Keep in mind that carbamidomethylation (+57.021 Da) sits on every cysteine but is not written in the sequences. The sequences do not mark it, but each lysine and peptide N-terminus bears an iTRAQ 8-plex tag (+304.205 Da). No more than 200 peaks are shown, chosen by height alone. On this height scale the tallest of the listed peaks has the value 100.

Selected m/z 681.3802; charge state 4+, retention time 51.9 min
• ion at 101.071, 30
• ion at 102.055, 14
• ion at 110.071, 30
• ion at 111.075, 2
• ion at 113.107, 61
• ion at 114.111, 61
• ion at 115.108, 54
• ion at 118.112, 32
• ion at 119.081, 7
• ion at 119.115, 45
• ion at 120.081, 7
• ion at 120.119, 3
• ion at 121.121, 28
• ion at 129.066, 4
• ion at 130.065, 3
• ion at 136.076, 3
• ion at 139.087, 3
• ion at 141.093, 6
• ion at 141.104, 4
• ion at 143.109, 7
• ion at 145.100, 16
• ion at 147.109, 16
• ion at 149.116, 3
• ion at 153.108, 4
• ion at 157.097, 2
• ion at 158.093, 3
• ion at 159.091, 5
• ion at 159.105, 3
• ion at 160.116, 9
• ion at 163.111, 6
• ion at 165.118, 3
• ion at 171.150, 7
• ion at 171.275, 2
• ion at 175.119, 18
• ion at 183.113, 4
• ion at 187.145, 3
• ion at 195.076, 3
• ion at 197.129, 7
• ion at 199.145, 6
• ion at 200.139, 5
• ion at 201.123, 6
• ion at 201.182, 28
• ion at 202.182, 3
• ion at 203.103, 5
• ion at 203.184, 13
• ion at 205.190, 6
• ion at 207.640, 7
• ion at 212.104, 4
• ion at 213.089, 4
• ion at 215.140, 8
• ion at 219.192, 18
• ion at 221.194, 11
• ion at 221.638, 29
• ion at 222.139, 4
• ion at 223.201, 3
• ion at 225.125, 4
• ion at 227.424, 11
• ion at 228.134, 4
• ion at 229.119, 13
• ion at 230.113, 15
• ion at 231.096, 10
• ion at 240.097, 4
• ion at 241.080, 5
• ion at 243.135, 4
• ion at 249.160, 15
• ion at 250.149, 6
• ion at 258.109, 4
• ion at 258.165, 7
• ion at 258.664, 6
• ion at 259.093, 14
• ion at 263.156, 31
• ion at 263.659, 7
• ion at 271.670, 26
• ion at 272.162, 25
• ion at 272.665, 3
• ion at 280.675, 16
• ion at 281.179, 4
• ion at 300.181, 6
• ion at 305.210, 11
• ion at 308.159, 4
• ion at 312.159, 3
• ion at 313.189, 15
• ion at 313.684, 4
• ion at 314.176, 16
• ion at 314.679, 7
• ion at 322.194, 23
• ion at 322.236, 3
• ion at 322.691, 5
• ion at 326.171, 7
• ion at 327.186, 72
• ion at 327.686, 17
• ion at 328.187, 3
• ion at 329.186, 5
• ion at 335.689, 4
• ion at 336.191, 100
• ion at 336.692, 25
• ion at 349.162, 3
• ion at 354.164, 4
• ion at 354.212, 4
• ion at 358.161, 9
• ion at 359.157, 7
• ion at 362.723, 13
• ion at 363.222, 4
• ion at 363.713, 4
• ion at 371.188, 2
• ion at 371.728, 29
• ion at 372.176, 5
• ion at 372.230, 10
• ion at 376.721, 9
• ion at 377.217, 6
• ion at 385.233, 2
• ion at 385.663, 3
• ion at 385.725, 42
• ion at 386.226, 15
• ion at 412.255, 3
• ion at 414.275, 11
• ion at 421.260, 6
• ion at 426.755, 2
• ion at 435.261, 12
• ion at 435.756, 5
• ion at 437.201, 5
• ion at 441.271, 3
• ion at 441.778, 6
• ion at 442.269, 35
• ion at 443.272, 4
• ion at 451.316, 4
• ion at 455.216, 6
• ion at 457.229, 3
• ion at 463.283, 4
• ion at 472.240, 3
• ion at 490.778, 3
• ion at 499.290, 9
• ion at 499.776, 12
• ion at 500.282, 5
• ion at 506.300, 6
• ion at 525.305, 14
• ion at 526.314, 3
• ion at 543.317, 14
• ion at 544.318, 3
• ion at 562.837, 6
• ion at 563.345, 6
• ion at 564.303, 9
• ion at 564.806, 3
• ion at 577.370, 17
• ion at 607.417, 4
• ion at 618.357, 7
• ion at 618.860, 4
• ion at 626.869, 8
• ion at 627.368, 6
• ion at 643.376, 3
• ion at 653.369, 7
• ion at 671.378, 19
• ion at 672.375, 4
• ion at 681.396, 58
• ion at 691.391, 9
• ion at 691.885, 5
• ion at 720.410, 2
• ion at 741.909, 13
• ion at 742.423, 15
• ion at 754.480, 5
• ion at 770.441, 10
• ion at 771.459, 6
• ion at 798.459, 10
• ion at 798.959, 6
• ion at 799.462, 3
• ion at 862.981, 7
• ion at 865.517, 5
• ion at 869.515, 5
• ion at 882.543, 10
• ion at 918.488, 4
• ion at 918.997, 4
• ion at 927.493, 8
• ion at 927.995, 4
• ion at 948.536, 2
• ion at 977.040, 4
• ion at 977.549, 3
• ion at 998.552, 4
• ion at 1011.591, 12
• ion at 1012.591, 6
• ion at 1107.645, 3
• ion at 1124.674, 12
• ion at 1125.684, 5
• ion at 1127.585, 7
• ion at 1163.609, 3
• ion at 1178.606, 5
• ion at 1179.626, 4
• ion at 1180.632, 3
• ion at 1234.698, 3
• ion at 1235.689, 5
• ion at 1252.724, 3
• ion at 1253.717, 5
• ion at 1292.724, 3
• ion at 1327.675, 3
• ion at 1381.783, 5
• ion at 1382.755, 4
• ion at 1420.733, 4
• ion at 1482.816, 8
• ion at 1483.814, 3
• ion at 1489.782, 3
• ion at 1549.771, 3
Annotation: {"101.07": "imm Q", "102.06": "imm E", "110.07": "imm H", "111.08": "imm H+i", "113.11": "tag reporter", "114.11": "tag reporter", "115.11": "tag reporter", "118.11": "tag reporter", "119.12": "tag reporter", "120.12": "tag reporter", "121.12": "tag reporter", "158.09": "y1-NH3", "171.15": "VV-CO internal", "175.12": "y1", "187.15": "LT-CO internal", "197.13": "LT-H2O internal", "199.15": "VV internal", "200.14": "QV-CO internal", "201.12": "VE-CO internal", "203.10": "TE-CO internal", "212.10": "TQ-H2O internal", "215.14": "LT internal", "221.64": "b1^2", "222.14": "b1^2+i", "228.13": "QV internal", "229.12": "VE internal", "230.11": "TQ internal", "231.10": "TE internal", "240.10": "EQ-H2O internal", "241.08": "EE-H2O internal", "243.14": "EL internal", "258.11": "EQ internal", "259.09": "EE internal", "263.16": "b2-H2O^2", "263.66": "b2-H2O^2+i", "272.16": "b2^2", "272.67": "b2^2+i", "305.21": "tag ion", "327.19": "b3-H2O^2", "327.69": "b3-H2O^2+i", "328.19": "VVE internal", "336.19": "b3^2", "336.69": "b3^2+i", "354.16": "EEL-H2O internal", "358.16": "VEE internal", "359.16": "TEQ internal", "371.19": "EQL internal", "372.18": "EEL internal", "376.72": "b4-H2O^2", "377.22": "b4-NH3^2", "385.73": "b4^2", "386.23": "b4^2+i", "414.28": "a1", "435.26": "b5^2", "441.78": "y4^2", "442.27": "b1", "443.27": "b1+i", "457.23": "VVEE internal", "472.24": "LTEQ internal", "490.78": "b6-H2O^2", "499.78": "b6^2", "500.28": "b6^2+i", "506.30": "y5^2", "525.31": "b2-H2O", "543.32": "b2", "544.32": "b2+i", "562.84": "y6^2", "564.30": "b7^2", "564.81": "b7^2+i", "607.42": "y2", "618.36": "y7-NH3^2", "618.86": "y7-NH3^2+i", "626.87": "y7^2", "627.37": "y7^2+i", "643.38": "a3", "653.37": "b3-H2O", "671.38": "b3", "672.38": "b3+i", "691.39": "y8^2", "741.91": "y9^2", "754.48": "y3", "770.44": "b4", "798.46": "y10^2", "798.96": "y10^2+i", "799.46": "y10^2+2i", "862.98": "y11^2", "865.52": "y4-NH3", "869.52": "b5", "882.54": "y4", "918.49": "y12-H2O^2", "919.00": "y12-H2O^2+i", "927.49": "y12^2", "928.00": "y12^2+i", "977.04": "y13^2", "977.55": "y13^2+i", "998.55": "b6", "1011.59": "y5", "1012.59": "y5+i", "1107.65": "y6-NH3", "1124.67": "y6", "1125.68": "y6+i", "1127.59": "b7", "1234.70": "y7-H2O", "1235.69": "y7-NH3", "1252.72": "y7", "1381.78": "y8", "1482.82": "y9", "1483.81": "y9+i"}
Top hit: HTQVVEELTEQLEQFKR
Match probability: 99%
Could also be: none in contention
Modified residues: only the fixed ones | Chemical formula: C106[13C]14H196N32[15N]2O37 | Calculated mass: 2721.4911 Da | Precursor error: +0.2 ppm | Bonds covered: 16 of 16 | Order taken from the database: none

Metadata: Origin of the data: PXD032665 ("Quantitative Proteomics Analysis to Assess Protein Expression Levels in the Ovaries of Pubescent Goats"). The sample was sourced from Capra hircus. Sample conditions: strain: Anhui white goat; material: ovary; itraq mix: prepubertal and pubertal ovaries. Cleavage enzyme: trypsin. What were the spectra measured on? Q Exactive HF.